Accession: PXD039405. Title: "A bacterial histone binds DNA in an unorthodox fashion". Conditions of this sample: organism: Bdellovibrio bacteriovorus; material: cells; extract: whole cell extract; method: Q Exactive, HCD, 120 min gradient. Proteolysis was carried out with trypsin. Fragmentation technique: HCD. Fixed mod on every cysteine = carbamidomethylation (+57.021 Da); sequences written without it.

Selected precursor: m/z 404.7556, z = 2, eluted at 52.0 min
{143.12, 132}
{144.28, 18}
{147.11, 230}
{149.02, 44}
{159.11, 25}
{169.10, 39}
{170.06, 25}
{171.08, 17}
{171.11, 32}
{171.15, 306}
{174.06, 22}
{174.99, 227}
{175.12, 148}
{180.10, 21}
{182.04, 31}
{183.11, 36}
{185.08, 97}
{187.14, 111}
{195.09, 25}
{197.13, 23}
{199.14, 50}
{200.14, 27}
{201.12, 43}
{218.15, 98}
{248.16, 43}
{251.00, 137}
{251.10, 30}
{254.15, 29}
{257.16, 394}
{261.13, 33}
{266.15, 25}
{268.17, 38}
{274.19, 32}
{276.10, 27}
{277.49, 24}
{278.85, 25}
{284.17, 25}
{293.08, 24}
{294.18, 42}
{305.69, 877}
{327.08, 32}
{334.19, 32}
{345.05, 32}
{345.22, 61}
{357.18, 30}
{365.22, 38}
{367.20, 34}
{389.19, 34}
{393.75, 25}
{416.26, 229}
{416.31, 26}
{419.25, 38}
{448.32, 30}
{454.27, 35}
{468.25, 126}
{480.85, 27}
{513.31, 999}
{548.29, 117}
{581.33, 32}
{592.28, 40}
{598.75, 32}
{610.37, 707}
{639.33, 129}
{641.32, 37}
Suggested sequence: VVPPAVAR [65%]; alternatively VVPPAAVR [10%]
More than one peptide fits the precursor and some of the fragments.
Precursor neutral mass: 807.497 Da
Ions assigned (best match): 143.12 int AV-CO, 169.10 int PA, 171.11 int AV, 171.15 a(2), 175.12 y(1), 197.13 int VP, 199.14 b(2), 257.16 y(5)²⁺, 266.15 int PPA, 268.17 int PAV, 294.18 int VPP, 305.69 y(6)²⁺, 345.22 y(3), 365.22 int VPPA, 416.26 y(4), 513.31 y(5), 610.37 y(6)